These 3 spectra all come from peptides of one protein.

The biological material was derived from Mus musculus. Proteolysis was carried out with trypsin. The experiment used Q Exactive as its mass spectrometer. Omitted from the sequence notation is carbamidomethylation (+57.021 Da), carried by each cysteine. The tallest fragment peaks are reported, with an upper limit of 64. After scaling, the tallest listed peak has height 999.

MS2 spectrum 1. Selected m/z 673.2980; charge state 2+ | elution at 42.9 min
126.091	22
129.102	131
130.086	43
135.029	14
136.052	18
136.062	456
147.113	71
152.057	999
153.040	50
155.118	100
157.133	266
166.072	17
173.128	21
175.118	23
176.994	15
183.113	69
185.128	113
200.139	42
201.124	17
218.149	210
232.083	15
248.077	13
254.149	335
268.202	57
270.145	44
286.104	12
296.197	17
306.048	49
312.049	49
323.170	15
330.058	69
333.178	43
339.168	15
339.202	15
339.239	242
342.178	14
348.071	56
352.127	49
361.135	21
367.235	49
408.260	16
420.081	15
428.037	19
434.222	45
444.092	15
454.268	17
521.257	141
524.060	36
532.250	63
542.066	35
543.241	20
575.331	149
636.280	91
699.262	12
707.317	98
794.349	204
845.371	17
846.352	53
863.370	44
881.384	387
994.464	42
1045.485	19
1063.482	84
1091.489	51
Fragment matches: 129.10 y1-H2O+, 130.09 y1-NH3+, 147.11 y1+, 157.13 a2+, 185.13 b2+, 200.14 y2-H2O+, 201.12 y2-NH3+, 218.15 y2+, 254.15 b3-H3PO4+, 333.18 y3+, 352.13 b3+, 361.14 int SSAD, 367.24 b4-H3PO4+, 434.22 y4+, 454.27 b5-H3PO4+, 521.26 y5+, 532.25 y11-H3PO4++, 636.28 y6+, 707.32 y7+, 794.35 y8+, 863.37 y9-H2O+, 881.38 y9+, 994.46 y10+, 1063.48 y11-H3PO4+
Leading candidate: ALS[Phospho]LSSADSTDAK (99%)

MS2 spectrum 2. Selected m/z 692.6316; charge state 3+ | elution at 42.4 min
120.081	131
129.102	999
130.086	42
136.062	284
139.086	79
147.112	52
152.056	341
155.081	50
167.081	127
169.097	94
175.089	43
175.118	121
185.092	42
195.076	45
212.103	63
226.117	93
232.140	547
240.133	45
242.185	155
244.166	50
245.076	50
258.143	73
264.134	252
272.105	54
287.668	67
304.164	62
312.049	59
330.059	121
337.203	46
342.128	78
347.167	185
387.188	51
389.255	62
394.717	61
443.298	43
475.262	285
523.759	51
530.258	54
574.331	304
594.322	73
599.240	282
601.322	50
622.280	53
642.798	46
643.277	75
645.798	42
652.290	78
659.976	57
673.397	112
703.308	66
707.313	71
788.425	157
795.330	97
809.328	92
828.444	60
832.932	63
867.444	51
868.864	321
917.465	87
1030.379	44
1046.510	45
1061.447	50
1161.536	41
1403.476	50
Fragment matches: 120.08 imm F, 175.12 y1+, 232.14 y2+, 242.19 b2+, 245.08 int DE, 287.67 y5++, 337.20 y6++, 347.17 y3+, 389.26 b3+, 394.72 y7++, 475.26 y4+, 523.76 y9++, 574.33 y5+, 645.80 y11++, 659.98 p-H3PO4+++, 673.40 y6+, 703.31 y12++, 788.43 y7+, 795.33 y14-H3PO4++, 868.86 y15-H3PO4++, 917.47 y8+, 1030.38 b8+, 1046.51 y9+, 1061.45 b9-H3PO4+, 1161.54 y10+, 1403.48 b11+
Leading candidate: LKFS[Phospho]DDEDEEDVVKDGR (99%)

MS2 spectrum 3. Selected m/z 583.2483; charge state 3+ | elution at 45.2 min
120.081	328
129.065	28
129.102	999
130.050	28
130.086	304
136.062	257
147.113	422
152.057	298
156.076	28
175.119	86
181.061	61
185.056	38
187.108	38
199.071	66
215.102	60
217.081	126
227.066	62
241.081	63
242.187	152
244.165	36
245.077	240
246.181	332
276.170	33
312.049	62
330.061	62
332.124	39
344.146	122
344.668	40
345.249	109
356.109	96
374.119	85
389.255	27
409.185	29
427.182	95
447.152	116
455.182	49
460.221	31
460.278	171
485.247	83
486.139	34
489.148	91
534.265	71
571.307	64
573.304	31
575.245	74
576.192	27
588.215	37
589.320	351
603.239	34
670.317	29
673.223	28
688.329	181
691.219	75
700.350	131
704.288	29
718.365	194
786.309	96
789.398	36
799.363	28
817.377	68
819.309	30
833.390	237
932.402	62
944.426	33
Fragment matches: 120.08 imm F, 129.10 y1-H2O+, 130.09 y1-NH3+, 147.11 y1+, 187.11 int DV-CO, 215.10 int DV, 217.08 int DE-CO, 227.07 int DE-H2O, 242.19 b2+, 245.08 int DE, 246.18 y2+, 276.17 int KF, 344.15 int EDV, 344.67 b6-H3PO4++, 345.25 y3+, 356.11 int EDE-H2O, 374.12 int EDE, 389.26 b3+, 460.28 y4+, 489.15 int DEDE, 571.31 y5-H2O+, 573.30 b5-H3PO4+, 589.32 y5+, 688.33 b6-H3PO4+, 700.35 y6-H2O+, 718.37 y6+, 786.31 b6+, 817.38 b7-H3PO4+, 833.39 y7+, 932.40 b8-H3PO4+, 944.43 y8-H2O+
Leading candidate: LKFS[Phospho]DDEDEEDVVK (99%)

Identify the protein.
Protein PRRC2B (Prrc2b, Q7TPM1).

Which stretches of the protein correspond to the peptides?
LKFSDDEDEEDVVK (384-397), LKFSDDEDEEDVVKDGR (384-400), ALSLSSADSTDAK (413-425).

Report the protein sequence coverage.
2% of the protein: 30 of 1486 residues.